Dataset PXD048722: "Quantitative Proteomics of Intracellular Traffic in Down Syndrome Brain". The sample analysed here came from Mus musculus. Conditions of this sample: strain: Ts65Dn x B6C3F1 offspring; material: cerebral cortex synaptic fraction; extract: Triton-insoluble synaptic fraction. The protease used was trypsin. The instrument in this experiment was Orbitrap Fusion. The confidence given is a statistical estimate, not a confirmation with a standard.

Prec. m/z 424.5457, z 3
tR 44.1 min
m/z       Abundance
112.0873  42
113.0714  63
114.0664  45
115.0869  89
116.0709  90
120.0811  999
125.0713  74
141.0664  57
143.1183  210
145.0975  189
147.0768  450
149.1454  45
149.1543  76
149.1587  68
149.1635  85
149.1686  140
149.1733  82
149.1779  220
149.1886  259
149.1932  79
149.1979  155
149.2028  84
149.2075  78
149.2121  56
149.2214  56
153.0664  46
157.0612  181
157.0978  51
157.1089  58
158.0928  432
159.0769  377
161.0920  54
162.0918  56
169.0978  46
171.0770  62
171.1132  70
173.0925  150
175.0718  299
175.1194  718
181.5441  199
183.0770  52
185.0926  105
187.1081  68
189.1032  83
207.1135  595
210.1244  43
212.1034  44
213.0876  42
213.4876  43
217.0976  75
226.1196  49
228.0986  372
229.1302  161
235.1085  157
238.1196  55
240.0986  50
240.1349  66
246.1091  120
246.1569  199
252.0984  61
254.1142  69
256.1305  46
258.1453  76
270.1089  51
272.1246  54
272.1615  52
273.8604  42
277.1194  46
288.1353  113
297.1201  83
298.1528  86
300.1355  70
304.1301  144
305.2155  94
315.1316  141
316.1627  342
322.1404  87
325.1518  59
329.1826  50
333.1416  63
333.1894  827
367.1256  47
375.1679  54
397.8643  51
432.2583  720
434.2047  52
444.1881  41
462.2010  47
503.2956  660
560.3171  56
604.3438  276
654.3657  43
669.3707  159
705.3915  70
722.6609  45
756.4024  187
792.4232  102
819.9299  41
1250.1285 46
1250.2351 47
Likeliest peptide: SSASFSTTAVSAR
Confidence in the match: 99%
Molecular formula: C52H86N16O21; Theoretical neutral mass: 1270.6153 Da; Backbone bonds with an ion: 11 of 12; Organism: Mus musculus; Residues the ladder does not order: none
What each peak is: 112.0873 = R-17 immonium, 120.0811 = F immonium, 141.0664 = SA-18 internal, 143.1183 = AV-28 internal, 145.0975 = TA-28 internal, 147.0768 = a2, 157.0612 = b2-18, 157.1089 = y1-18, 158.0928 = y1-17, 159.0769 = SA internal, 169.0978 = VS-18 internal, 171.1132 = AV internal, 173.0925 = TA internal, 175.0718 = b2, 175.1194 = y1, 187.1081 = VS internal, 207.1135 = SF-28 internal, 217.0976 = SF-18 internal, 228.0986 = b3-18, 229.1302 = y2-17, 235.1085 = SF internal, 240.1349 = AVS-18 internal, 246.1091 = b3, 246.1569 = y2, 258.1453 = AVS internal, 272.1615 = TAV internal, 304.1301 = SFS-18 internal, 315.1316 = b4-18, 316.1627 = y3-17, 322.1404 = SFS internal, 329.1826 = AVSA internal, 333.1416 = b4, 333.1894 = y3, 432.2583 = y4, 462.2010 = b5-18, 503.2956 = y5, 604.3438 = y6, 705.3915 = y7, 792.4232 = y8